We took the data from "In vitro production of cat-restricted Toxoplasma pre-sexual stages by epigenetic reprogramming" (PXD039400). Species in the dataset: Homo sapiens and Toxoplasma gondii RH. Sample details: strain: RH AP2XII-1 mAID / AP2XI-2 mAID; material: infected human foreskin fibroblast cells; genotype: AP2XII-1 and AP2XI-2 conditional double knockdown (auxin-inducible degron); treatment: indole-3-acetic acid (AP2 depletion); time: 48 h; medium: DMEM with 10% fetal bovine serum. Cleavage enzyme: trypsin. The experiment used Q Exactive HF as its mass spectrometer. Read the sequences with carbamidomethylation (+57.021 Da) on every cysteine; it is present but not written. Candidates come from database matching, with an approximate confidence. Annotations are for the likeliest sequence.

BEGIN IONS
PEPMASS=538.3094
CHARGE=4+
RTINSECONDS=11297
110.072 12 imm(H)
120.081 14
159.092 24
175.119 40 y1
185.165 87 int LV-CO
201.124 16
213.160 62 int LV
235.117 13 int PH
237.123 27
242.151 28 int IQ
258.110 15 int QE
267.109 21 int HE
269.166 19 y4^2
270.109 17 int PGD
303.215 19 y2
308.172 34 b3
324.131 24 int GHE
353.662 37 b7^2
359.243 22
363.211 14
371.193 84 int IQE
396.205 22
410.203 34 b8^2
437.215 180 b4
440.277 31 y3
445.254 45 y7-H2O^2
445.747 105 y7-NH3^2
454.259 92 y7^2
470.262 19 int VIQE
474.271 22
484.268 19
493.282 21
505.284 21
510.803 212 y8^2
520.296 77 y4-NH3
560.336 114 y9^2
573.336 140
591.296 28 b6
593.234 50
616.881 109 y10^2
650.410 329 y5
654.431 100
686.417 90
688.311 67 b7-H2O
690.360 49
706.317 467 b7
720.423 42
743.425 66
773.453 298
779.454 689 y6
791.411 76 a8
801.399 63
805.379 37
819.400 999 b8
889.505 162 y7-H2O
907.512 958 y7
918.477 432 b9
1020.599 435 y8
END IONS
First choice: LGHEPGDLVLVIQELPHKR
Chance of being right: 0.99
Modifications: none
Elemental formula: C97H160N28O27
Calculated mass: 2149.2008 Da
Share of listed intensity explained: 84%
Bonds covered: 15 of 18
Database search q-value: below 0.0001
Protein match: DnaJ protein, putative (BN1205_076080, B6KB69)
Residues: 274-292
Measured neutral mass: 2149.208 Da